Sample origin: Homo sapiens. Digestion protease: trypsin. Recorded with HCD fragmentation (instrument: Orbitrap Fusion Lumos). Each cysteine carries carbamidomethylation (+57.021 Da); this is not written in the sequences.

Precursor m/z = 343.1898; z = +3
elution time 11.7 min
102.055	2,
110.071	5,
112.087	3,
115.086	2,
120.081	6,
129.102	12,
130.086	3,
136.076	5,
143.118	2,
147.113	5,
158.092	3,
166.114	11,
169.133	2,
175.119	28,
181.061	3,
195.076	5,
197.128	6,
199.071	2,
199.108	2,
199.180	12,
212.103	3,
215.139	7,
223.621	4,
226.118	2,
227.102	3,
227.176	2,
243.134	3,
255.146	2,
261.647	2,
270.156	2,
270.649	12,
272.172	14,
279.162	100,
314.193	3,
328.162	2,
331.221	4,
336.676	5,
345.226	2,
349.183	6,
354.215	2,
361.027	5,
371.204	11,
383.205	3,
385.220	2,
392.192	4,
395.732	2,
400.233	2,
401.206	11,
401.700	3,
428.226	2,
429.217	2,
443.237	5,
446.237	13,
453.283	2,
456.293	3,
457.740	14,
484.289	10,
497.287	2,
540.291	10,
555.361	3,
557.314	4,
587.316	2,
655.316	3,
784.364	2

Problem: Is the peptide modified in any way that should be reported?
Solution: No, none.

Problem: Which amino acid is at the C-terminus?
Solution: Arginine [R].

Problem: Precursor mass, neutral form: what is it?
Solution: The neutral mass is 1026.548 Da, from (m/z − 1.00728) × 3.

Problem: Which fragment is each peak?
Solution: 175.119 -> y_1, 331.221 -> y_2, 166.114 -> y_2^2, 557.314 -> y_4, 279.162 -> y_4^2, 336.676 -> y_5^2, 457.740 -> y_7^2, 227.176 -> b_2, 158.092 -> y_1-NH3, 314.193 -> y_2-NH3, 443.237 -> y_3-NH3, 540.291 -> y_4-NH3, 270.156 -> y_4-H2O^2, 270.649 -> y_4-NH3^2, 655.316 -> y_5-NH3, 328.162 -> y_5-NH3^2, 784.364 -> y_6-NH3, 392.192 -> y_6-H2O^2, 199.180 -> a_2, 199.108 -> PE-CO internal, 215.139 -> LE-CO internal, 227.102 -> PE internal, 243.134 -> LE internal, 383.205 -> PER internal, 102.055 -> E immonium, 112.087 -> R-NH3 immonium

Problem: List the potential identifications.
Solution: LLEDPERR, probability 0.99

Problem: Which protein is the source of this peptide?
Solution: Exonuclease 3'-5' domain-containing protein 2 (EXD2, Q9NVH0), residues 493 to 500.